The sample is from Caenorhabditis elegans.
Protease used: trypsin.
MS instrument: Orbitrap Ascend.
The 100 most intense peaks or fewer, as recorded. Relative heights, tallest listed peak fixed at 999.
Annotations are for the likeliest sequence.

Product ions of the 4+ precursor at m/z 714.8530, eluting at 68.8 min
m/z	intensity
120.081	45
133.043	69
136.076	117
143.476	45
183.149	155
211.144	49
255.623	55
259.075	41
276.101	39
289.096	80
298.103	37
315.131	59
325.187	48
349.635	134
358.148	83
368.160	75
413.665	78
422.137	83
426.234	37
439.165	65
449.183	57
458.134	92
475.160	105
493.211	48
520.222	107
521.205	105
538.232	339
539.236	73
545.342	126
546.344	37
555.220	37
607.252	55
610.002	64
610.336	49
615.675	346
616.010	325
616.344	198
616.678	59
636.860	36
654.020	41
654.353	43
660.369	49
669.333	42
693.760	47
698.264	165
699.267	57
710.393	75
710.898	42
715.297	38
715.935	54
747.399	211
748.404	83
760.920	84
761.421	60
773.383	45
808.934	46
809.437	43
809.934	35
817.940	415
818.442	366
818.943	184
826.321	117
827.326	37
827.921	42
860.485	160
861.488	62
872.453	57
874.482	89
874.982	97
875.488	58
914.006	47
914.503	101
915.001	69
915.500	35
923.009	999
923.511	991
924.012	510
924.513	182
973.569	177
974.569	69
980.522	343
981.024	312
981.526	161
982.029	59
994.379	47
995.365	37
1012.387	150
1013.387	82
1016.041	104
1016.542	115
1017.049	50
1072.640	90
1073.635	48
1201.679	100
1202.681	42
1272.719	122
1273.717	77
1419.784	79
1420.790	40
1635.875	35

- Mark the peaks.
  545.342 y4, 660.369 y5 +D, 747.399 y6 +S, 860.485 y7 +I, 973.569 y8 +L, 1072.640 y9 +V, 1201.679 y10 +E, 1272.719 y11 +A, 636.860 y11(2+), 1419.784 y12 +F, 710.393 y12(2+), 760.920 y13(2+) +T, 817.940 y14(2+) +N, 874.482 y15(2+) +I, 923.009 y16(2+) +P, 615.675 y16(3+), 980.522 y17(2+) +D, 654.020 y17(3+), 1016.041 y18(2+) +A, 276.101 b2 +QM(+15.99), 439.165 b3 +Y, 538.232 b4 +V, 698.264 b5 +C(+57.02), 826.321 b6 +Q, 1012.387 b8 +AD, 808.934 y14-18(2+), 914.006 y16-18(2+), 914.503 y16-17(2+), 259.075 b2-17, 422.137 b3-17, 520.222 b4-18, 521.205 b4-17, 994.379 b8-18, 995.365 b8-17, 183.149 int. PI-28, 211.144 int. PI, 289.096 int. C(+57.02)Q, 315.131 int. QAD, 325.187 int. PIN, 426.234 int. PINT, 475.160 int. C(+57.02)QAD, 120.081 imm F, 133.043 imm C(cam), 136.076 imm Y, 539.236 b4 iso1, 546.344 y4 iso1, 616.010 y16(3+) iso1, 616.344 y16(3+) iso2, 616.678 y16(3+) iso3, 654.353 y17(3+) iso1, 699.267 b5 iso1, 710.898 y12(2+) iso1, 748.404 y6 iso1, 761.421 y13(2+) iso1, 809.437 y14-18(2+) iso1, 809.934 y14-18(2+) iso2, 818.442 y14(2+) iso1, 818.943 y14(2+) iso2, 827.326 b6 iso1, 861.488 y7 iso1, 874.982 y15(2+) iso1, 875.488 y15(2+) iso2, 915.001 y16-17(2+) iso1, 915.500 y16-17(2+) iso2, 923.511 y16(2+) iso1, 924.012 y16(2+) iso2, 924.513 y16(2+) iso3, 974.569 y8 iso1, 981.024 y17(2+) iso1, 981.526 y17(2+) iso2, 982.029 y17(2+) iso3, 1013.387 b8 iso1, 1016.542 y18(2+) iso1, 1017.049 y18(2+) iso2, 1073.635 y9 iso1, 1202.681 y10 iso1, 1273.717 y11 iso1, 1420.790 y12 iso1

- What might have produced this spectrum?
  QM(+15.99)YVC(+57.02)QADPINTFAEVLISDLREK 99%

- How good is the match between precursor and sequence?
  Error -0.2 ppm vs. calculated m/z 714.8531.

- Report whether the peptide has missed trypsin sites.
  Cleavage was missed after R22, for a total of 1.